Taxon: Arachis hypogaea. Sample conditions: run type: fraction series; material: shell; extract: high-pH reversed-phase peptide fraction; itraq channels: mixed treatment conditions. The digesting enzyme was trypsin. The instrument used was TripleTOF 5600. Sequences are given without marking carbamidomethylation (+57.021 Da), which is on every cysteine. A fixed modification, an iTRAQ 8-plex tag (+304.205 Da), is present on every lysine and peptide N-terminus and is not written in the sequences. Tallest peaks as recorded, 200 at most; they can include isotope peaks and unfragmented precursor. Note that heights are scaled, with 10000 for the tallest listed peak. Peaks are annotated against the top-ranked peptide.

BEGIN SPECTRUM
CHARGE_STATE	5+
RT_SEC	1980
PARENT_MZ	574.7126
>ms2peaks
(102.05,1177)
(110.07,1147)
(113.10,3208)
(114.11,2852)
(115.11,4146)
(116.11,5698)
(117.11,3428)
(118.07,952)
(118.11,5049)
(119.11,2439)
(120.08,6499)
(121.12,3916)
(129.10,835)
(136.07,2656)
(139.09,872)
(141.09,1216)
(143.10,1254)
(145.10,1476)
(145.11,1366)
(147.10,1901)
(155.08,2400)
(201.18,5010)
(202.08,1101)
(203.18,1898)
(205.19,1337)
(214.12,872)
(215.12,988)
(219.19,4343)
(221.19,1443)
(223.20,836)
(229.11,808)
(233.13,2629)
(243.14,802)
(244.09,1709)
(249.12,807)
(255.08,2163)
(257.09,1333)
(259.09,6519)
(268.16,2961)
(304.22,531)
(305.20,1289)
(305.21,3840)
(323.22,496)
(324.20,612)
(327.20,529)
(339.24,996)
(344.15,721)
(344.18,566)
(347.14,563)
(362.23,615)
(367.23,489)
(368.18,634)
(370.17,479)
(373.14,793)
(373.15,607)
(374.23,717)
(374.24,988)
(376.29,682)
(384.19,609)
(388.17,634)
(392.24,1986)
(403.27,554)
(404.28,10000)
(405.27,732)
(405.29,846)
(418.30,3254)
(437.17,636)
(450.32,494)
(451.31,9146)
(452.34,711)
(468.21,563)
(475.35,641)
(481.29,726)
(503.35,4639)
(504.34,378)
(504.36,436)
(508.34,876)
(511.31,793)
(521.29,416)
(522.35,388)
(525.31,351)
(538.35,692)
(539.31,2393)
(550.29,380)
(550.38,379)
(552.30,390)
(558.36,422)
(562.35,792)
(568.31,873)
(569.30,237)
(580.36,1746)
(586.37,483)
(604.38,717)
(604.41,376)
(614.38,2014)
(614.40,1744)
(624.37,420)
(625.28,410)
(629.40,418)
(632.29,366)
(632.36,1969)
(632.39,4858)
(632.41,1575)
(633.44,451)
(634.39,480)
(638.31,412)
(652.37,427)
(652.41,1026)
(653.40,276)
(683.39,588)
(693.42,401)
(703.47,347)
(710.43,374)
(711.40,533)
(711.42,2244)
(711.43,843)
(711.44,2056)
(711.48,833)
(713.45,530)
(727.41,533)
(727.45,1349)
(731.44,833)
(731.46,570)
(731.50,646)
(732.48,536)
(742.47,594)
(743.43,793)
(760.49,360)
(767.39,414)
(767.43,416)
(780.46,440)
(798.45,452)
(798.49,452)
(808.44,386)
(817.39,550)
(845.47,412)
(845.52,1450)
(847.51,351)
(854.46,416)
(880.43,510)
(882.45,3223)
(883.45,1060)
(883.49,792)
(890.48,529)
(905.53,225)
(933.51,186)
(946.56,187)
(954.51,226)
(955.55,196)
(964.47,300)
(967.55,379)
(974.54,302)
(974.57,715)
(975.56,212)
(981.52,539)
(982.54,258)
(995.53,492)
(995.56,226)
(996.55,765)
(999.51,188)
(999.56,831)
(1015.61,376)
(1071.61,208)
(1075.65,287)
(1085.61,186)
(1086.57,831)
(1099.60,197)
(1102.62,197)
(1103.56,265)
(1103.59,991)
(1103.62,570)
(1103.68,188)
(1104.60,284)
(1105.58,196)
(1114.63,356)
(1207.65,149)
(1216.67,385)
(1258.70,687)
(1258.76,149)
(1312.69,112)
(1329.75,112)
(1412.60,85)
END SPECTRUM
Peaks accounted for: 451.31 y1 | 614.38 y2 | 711.43 y3 | 999.56 y6 | 683.39 y10(2+) | 404.28 b1 | 503.35 b2 | 632.39 b3 | 731.46 b4 | 845.52 b5 | 974.54 b6 | 1103.59 b7 | 1216.67 b8 | 693.42 y3-H2O | 780.46 y4-H2O | 981.52 y6-H2O | 713.45 b4-H2O | 1086.57 b7-NH3 | 1312.69 b9-H2O | 376.29 a1 | 475.35 a2 | 268.16 int. PGL | 327.20 int. LVN | 367.23 int. PGLV | 373.14 int. NEE | 568.31 int. PGLVNS | 136.07 imm Y | 113.10 reporter ion | 114.11 reporter ion | 115.11 reporter ion | 116.11 reporter ion | 117.11 reporter ion | 118.11 reporter ion | 119.11 reporter ion | 121.12 reporter ion | 1104.60 b7+i
Likeliest peptide: VVEVNEELNSSPGLVNSSPYK [0.99]
Calculated mass: 2868.5330 Da
Explained intensity: 37%
Cleavages seen: 13 of 20
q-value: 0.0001
Protein: Glycine cleavage system H protein (Ahy_A04g020187, A0A445DHE6)
Organism: Arachis hypogaea
Residues the ladder does not order: N9-S11, P12-V15, N16-S18